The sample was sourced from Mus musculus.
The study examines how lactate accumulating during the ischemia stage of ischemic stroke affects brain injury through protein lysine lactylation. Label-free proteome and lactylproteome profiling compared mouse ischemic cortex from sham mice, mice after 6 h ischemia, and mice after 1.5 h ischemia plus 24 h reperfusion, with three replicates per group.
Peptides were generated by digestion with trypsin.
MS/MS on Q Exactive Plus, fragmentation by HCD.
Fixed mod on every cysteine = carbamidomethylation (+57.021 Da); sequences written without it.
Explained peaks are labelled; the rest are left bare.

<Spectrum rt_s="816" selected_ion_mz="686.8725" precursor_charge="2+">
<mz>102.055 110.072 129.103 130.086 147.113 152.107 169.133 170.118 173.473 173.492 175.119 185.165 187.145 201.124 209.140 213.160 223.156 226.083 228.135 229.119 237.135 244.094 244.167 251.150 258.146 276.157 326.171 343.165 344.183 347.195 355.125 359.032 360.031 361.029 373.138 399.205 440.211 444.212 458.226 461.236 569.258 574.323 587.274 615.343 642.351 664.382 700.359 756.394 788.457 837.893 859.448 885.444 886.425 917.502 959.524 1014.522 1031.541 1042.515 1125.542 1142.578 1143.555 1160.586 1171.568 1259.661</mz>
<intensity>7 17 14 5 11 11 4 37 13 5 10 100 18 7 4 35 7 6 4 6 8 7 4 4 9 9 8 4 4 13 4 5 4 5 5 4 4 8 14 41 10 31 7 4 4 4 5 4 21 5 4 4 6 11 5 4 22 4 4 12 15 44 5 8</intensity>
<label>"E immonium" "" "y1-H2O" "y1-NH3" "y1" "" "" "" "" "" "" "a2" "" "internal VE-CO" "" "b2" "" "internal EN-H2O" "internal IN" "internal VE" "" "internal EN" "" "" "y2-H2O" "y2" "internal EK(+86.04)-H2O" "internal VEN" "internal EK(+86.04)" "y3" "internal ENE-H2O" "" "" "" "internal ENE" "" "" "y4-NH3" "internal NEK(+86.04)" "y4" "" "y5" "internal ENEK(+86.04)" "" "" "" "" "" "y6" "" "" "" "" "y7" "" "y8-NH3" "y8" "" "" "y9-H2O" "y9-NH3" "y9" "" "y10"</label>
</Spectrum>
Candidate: IVENEK(+86.04)INAEK
Confidence: 90%
Elemental formula: C59H101N15O22 | Mass error: +4.3 ppm | Explained intensity: 68% | Cleavages seen: 10 of 10 | Organism: Mus musculus | Precursor neutral mass: 1371.730 Da | Order taken from the database: none